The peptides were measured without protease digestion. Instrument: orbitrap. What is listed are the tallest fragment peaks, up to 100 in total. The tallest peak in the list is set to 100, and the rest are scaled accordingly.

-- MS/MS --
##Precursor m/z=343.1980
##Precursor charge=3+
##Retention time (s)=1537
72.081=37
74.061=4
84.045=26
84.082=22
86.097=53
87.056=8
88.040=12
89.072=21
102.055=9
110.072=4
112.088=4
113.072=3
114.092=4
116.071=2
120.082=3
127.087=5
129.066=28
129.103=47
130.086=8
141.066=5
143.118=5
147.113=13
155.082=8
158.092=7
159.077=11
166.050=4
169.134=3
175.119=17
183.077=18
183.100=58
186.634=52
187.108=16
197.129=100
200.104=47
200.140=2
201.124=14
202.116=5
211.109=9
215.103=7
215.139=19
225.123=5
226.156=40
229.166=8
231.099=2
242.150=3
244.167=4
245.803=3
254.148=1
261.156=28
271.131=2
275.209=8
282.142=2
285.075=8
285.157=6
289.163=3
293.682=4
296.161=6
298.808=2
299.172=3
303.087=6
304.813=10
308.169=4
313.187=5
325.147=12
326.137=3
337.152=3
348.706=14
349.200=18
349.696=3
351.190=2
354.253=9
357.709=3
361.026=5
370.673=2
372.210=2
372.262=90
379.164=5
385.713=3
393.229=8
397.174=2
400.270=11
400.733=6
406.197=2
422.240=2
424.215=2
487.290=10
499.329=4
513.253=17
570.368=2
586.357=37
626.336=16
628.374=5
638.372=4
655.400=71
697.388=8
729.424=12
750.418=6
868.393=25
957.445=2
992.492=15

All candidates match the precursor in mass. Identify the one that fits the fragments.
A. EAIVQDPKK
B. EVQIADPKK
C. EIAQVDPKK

C. Count the b and y ions that match: 7 for A, 6 for B and 10 for C.

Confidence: firm
Peak annotations:
| m/z | ion |
|---|---|
| 72.081 | imm(V) |
| 74.061 | y1 2+ |
| 84.045 | imm(E-H2O) |
| 84.082 | imm(K-NH3) |
| 86.097 | imm(L/I) |
| 88.040 | imm(D) |
| 102.055 | a1 |
| 129.103 | y1-H2O |
| 130.086 | y1-NH3 |
| 147.113 | y1 |
| 186.634 | y3 2+ |
| 215.139 | a2 |
| 225.123 | b2-H2O |
| 275.209 | y2 |
| 293.682 | y5 2+ |
| 296.161 | b3-H2O |
| 299.172 | AQV internal |
| 313.187 | IAQ internal |
| 348.706 | y6-H2O 2+ |
| 349.200 | y6-NH3 2+ |
| 354.253 | y3-H2O |
| 357.709 | y6 2+ |
| 372.262 | y3 |
| 393.229 | y7 2+ |
| 424.215 | b4-H2O |
| 487.290 | y4 |
| 586.357 | y5 |
| 697.388 | y6-NH3 |